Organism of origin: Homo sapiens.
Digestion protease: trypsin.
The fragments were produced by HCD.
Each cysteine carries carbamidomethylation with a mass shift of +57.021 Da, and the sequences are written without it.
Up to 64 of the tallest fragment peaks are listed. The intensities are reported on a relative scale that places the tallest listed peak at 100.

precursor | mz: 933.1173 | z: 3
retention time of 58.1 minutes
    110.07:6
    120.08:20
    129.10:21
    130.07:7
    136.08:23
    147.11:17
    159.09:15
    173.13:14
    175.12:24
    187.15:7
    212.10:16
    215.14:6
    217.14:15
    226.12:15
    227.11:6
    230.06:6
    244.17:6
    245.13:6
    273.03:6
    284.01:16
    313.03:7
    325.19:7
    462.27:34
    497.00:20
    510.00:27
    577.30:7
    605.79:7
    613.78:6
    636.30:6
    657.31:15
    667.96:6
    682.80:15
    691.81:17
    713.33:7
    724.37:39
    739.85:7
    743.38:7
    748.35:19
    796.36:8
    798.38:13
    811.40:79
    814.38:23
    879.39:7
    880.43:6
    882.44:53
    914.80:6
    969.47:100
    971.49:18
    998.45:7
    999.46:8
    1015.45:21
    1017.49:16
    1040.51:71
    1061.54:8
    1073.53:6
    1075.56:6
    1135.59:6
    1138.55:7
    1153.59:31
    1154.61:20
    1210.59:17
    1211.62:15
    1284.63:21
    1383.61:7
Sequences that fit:
#1 W(+15.99)SPTGPATSNPNSSIMLASASFDSTVR (prob. 70%)
#2 WSPTGPATSNPNSSIM(+15.99)LASASFDSTVR (prob. 10%)
#3 WSPTGP(+15.99)ATSNPNSSIMLASASFDSTVR (prob. 10%)
#4 WSP(+15.99)TGPATSNPNSSIMLASASFDSTVR (prob. 10%)
Positional isomers that this scan does not fully resolve.
From protein: F-box-like/WD repeat-containing protein TBL1Y (TBL1Y, Q9BQ87); Protein positions: 409-435; Organism: Homo sapiens; Neutral mass: 2796.330 Da
Fragment ions under the best match: y9 at 969.47, y7 at 811.40, y10 at 1040.51, y8 at 882.44, y6 at 724.37, y4 at 462.27, y11 at 1153.59, y1 at 175.12, b8 at 814.38, y12 at 1284.63, b10 at 1015.45, F immonium at 120.08, int. NP at 212.10, W immonium at 159.09, int. GPA at 226.12, int. IM-CO at 217.14, b8-H2O at 796.36, b7 at 713.33, y5 at 577.30, b14-NH3 at 1383.61, int. IM at 245.13, y11-H2O at 1135.59